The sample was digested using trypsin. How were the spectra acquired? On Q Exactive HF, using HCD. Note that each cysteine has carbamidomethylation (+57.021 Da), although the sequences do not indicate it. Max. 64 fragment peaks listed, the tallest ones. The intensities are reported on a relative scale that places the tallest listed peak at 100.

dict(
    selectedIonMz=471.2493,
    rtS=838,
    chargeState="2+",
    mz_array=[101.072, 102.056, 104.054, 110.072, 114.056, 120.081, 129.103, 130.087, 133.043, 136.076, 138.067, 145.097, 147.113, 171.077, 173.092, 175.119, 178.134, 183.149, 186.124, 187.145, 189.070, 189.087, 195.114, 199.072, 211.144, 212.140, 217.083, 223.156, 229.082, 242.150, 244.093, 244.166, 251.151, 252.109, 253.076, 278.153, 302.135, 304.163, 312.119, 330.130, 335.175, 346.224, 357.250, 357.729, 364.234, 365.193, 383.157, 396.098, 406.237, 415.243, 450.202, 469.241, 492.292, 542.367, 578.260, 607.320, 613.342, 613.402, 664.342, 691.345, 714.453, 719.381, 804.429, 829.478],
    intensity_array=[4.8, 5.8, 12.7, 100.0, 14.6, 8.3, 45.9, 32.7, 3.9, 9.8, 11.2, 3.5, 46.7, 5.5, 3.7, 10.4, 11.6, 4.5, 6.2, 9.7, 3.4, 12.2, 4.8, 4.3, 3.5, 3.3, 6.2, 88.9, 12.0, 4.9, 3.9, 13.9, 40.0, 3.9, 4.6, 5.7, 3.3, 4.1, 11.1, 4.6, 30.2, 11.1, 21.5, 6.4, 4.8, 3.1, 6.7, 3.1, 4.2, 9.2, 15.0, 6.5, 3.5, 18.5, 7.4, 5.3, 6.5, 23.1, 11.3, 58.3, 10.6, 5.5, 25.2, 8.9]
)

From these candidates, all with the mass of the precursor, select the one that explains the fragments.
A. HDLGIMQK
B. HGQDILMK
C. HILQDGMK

C, sequence HILQDGMK.

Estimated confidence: 99%
Identified fragments:
101.072  Imm-Q
104.054  Imm-M
110.072  Imm-H
129.103  y1-H2O+
130.087  y1-NH3+
147.113  y1+
189.070  internal GM
223.156  a2+
242.150  internal LQ
244.093  internal QD
251.151  b2+
278.153  y2+
304.163  b5++
335.175  y3+
346.224  b3-H2O+
364.234  b3+
450.202  y4+
492.292  b4+
578.260  y5+
607.320  b5+
664.342  b6+
691.345  y6+
804.429  y7+